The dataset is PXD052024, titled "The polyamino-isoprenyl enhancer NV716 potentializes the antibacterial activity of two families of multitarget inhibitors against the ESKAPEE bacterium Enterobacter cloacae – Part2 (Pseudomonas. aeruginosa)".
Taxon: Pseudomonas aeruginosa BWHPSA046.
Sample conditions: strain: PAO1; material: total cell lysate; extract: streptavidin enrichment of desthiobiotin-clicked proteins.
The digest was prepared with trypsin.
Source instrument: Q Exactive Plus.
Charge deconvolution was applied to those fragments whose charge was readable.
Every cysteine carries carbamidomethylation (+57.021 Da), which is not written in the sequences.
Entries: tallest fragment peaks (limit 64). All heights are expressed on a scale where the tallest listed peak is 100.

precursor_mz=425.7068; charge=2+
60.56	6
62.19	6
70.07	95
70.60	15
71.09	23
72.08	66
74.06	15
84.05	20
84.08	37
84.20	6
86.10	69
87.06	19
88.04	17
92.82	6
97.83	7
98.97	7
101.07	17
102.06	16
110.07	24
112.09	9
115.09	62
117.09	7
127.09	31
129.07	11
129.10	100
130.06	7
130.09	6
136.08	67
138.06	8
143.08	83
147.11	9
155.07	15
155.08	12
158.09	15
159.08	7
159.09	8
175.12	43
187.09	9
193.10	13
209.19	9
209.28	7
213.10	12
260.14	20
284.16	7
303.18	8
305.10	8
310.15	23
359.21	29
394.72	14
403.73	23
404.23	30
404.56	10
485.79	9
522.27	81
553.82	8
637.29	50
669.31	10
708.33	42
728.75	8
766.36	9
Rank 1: AAADYPSR
Est. probability: 98%
Formula: C36H55N11O13; Mass error: +1.1 ppm; Share of listed intensity explained: 42%; Bonds covered: 5 of 7; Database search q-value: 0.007
Fragment annotation: P immonium at 70.07 | D immonium at 88.04 | R-NH3 immonium at 112.09 | a2 at 115.09 | Y immonium at 136.08 | b2 at 143.08 | y1-NH3 at 158.09 | y1 at 175.12 | y3 at 359.21 | y4 at 522.27 | y5 at 637.29 | y6 at 708.33